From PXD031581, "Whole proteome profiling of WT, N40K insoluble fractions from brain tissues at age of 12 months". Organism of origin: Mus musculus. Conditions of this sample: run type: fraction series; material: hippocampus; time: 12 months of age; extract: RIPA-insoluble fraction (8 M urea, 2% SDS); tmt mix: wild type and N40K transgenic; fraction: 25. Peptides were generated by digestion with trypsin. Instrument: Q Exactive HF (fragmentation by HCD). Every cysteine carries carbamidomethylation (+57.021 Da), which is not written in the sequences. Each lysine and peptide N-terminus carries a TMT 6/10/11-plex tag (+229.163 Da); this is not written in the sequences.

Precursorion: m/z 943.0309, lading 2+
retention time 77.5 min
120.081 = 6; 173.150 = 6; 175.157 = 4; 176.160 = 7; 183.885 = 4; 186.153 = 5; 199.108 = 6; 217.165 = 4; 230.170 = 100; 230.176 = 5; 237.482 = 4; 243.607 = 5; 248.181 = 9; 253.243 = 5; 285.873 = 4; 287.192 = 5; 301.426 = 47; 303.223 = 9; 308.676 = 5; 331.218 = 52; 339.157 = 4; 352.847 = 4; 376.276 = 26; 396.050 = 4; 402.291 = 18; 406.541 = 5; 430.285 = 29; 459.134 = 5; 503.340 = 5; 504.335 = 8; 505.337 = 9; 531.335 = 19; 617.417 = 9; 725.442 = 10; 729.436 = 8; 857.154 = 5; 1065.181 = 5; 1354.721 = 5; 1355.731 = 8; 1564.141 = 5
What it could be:
#1 TVTPTMSSSFLQK (prob. 99%)
Modifications: only the fixed ones; Molecular formula: C78[13C]8H143N17[15N]2O25S; Calculated mass: 1884.0432 Da; Explained intensity: 64%; Backbone bonds with an ion: 7 of 12; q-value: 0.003; Source protein: Centrosome-associated protein ALMS1 (Alms1, Q8K4E0); Location: 758-770; Protein's organism: Mus musculus; Precursor neutral mass: 1884.047 Da; Order not shown by the fragments: P4-T5, M6-F10
Interpreted peaks: 376.276 [y1], 504.335 [y2], 617.417 [y3], 1354.721 [y10], 331.218 [b1], 430.285 [b2], 531.335 [b3], 729.436 [b5], 303.223 [a1], 402.291 [a2], 503.340 [a3], 199.108 [internal TP], 120.081 [imm. F], 230.170 [cleaved tag], 1355.731 [y10 isotope]